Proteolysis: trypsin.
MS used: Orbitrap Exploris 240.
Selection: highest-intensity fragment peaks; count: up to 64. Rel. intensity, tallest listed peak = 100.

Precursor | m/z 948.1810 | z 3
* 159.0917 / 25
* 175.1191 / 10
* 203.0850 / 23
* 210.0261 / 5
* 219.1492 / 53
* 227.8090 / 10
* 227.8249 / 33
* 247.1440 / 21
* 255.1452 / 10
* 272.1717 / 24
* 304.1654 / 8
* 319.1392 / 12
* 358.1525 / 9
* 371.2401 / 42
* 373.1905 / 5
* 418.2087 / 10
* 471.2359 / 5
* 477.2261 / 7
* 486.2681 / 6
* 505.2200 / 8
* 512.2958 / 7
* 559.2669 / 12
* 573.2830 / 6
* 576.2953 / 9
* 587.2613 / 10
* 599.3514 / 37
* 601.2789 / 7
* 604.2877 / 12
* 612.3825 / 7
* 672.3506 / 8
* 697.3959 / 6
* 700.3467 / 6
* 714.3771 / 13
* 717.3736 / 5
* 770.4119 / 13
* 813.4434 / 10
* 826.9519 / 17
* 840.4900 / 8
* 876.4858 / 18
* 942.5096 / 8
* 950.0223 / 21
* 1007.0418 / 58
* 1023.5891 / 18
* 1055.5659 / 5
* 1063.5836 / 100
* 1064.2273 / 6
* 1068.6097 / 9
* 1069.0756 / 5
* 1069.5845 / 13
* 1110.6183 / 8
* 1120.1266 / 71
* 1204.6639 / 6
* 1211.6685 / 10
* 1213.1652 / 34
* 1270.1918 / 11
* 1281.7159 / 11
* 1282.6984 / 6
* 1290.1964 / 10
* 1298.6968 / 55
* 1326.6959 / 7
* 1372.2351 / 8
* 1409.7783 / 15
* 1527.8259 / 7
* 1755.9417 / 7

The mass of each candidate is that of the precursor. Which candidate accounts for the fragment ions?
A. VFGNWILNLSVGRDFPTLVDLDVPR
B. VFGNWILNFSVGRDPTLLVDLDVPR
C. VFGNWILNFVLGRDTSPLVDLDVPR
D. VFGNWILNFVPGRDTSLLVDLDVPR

Choice C (VFGNWILNFVLGRDTSPLVDLDVPR).

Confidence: 0.99
Fragment assignments: 175.1191 = y1; 272.1717 = y2; 371.2401 = y3; 486.2681 = y4; 599.3514 = y5; 714.3771 = y6; 813.4434 = y7; 1023.5891 = y9; 512.2958 = y9++; 1110.6183 = y10; 1211.6685 = y11; 1326.6959 = y12; 770.4119 = y14++; 826.9519 = y15++; 876.4858 = y16++; 950.0223 = y17++; 1007.0418 = y18++; 1063.5836 = y19++; 1120.1266 = y20++; 1213.1652 = y21++; 1270.1918 = y22++; 1298.6968 = y23++; 1372.2351 = y24++; 247.1440 = b2; 304.1654 = b3; 418.2087 = b4; 604.2877 = b5; 717.3736 = b6; 255.1452 = y2-NH3; 1290.1964 = y23-NH3++; 587.2613 = b5-NH3; 700.3467 = b6-NH3; 219.1492 = a2; 576.2953 = a5; 942.5096 = parent-NH3+++; 319.1392 = internal FGN; 358.1525 = internal GNW; 471.2359 = internal GNWI; 505.2200 = internal FGNW; 159.0917 = immonium W